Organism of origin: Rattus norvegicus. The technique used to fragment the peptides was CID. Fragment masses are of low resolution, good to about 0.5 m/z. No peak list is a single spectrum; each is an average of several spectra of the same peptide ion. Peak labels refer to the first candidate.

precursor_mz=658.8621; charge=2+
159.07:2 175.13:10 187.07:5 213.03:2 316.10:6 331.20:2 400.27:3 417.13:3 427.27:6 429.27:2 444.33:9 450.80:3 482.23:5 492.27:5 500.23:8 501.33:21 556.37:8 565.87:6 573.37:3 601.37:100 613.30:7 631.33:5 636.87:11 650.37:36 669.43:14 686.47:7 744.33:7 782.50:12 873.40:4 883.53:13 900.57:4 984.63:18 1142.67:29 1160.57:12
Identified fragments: 175.13 y1 +R | 331.20 y2 +R | 444.33 y3 +L | 573.37 y4 +E | 686.47 y5 +L | 400.27 y6 2+ +L | 900.57 y7 +T | 450.80 y7 2+ | 501.33 y8 2+ +T | 565.87 y9 2+ +E | 601.37 y10 2+ +A | 187.07 b2 +DA | 316.10 b3 +E | 417.13 b4 +T | 631.33 b6 +TL | 744.33 b7 +L | 873.40 b8 +E | 1142.67 b10 +LR | 427.27 y3-NH3 | 556.37 y4-NH3 | 669.43 y5-NH3 | 782.50 y6-NH3 | 883.53 y7-NH3 | 984.63 y8-NH3 | 492.27 y8-H2O 2+ | 500.23 b5-H2O | 613.30 b6-H2O | 159.07 a2
Candidate peptides:
- DAETTLLELRR (firm, 99%)
Modifications: none
Backbone bonds with an ion: 10 of 10
From protein: Keratin, type I cytoskeletal 18 (Krt18, Q5BJY9)
Protein's organism: Rattus norvegicus